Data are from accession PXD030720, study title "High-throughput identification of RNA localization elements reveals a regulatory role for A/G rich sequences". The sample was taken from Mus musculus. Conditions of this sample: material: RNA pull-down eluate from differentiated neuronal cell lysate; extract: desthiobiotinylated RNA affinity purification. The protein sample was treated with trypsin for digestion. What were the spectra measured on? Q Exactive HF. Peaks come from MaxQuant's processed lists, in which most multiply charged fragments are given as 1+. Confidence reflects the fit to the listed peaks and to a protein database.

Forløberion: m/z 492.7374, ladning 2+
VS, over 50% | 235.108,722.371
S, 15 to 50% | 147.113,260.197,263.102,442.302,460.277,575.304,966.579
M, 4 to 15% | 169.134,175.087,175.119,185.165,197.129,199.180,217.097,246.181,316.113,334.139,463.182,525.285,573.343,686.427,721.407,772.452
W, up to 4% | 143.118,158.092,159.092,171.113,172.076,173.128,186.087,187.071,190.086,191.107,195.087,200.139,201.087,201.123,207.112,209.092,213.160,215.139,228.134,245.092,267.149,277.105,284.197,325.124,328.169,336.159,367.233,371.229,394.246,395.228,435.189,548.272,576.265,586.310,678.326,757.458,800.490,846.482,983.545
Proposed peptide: DFFDAEIK (confidence 99%)
Mods: none | Chemical formula: C46H65N9O15 | Monoisotopic mass: 983.4600 Da | Mass error: +0.2 ppm | Cleavages seen: 5 of 7 | From protein: Bifunctional glutamate/proline--tRNA ligase (Eprs1, Q8CGC7) | Organism: Mus musculus | Neutral mass: 983.460 Da | Residues whose order the peaks leave open: D1-F2, A5-E6
Peaks accounted for: 147.113 (y1), 187.071 (internal DA), 201.087 (internal AE), 235.108 (a2), 245.092 (b2-H2O), 260.197 (y2), 263.102 (b2), 316.113 (internal DAE), 334.139 (internal FDA), 371.229 (y3-H2O), 460.277 (y4), 463.182 (internal FDAE), 575.304 (y5), 722.371 (y6)